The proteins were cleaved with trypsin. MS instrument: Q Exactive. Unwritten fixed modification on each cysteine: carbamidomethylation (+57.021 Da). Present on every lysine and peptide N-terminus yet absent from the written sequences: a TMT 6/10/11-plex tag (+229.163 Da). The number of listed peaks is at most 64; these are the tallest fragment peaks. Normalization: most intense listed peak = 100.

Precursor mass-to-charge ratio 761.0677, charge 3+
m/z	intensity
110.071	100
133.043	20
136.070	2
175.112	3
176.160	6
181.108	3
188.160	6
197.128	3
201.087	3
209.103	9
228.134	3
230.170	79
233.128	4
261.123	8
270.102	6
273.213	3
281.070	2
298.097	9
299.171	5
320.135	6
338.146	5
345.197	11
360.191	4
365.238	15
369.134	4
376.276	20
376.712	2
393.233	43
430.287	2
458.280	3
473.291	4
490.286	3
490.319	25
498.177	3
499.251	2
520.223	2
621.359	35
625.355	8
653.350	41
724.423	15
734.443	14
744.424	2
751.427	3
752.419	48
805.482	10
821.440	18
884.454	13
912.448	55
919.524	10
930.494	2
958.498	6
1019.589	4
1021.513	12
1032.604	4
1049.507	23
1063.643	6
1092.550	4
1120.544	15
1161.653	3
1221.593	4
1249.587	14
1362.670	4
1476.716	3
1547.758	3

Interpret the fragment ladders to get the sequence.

The 3+ precursor at m/z 761.0677 corresponds to a neutral mass of 2280.181 Da.

y series, read from the C-terminus, starting from water plus a proton (19.018):
y1 376.276: +357.258 = K(+229.16)
y2 490.319: +114.043 = N
y3 621.359: +131.040 = M
y4 734.443: +113.084 = L/I
y5 805.482: +71.039 = A
y6 919.524: +114.042 = N
y7 1032.604: +113.080 = L/I
y8 1161.653: +129.049 = E
What is left from the last y ion to MH+: 1119.54 = residues not identified by this step

Start at 1.007 (a proton) and follow the b series from the N-terminus:
b1 393.233: +392.226 = Y with the terminal +229.16
b2 490.286: +97.053 = P
b3 653.350: +163.064 = Y
b4 752.419: +99.069 = V
b5 912.448: +160.029 = C(+57.02)
b6 1049.507: +137.059 = H
b7 1120.544: +71.037 = A
b8 1249.587: +129.043 = E
b9 1362.670: +113.083 = L/I
b10 1476.716: +114.046 = N
b11 1547.758: +71.042 = A

With a calculated mass of 2280.180 Da, YPYVCHAELNAIMNK is the matched peptide. The ladders do not distinguish L from I.

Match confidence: 99%
Ions assigned:
- H immonium, 110.071
- tag ion, 230.170
- b5, 912.448
- b4, 752.419
- b1, 393.233
- b3, 653.350
- y3, 621.359
- y2, 490.319
- b6, 1049.507
- y1, 376.276
- C(cam) immonium, 133.043
- a1, 365.238
- b7, 1120.544
- a4, 724.423
- b8, 1249.587
- y4, 734.443
- a5, 884.454
- a6, 1021.513
- y5, 805.482
- y6, 919.524
- int HA, 209.103
- int CH, 298.097
- a3, 625.355
- int PY, 261.123
- int HAE-H2O, 320.135
- int CH-CO, 270.102
- int LNA, 299.171
- int HAE, 338.146
- b9, 1362.670
- y7, 1032.604
- int PYV, 360.191
- int PY-CO, 233.128
- int CHA, 369.134
- y2-NH3, 473.291
- a8, 1221.593
- a7, 1092.550
- int HA-CO, 181.108
- y8, 1161.653
- int LN, 228.134
- b2, 490.286
- b11, 1547.758
- b10, 1476.716
- int AE, 201.087
- int CHAE, 498.177
- int PYVC, 520.223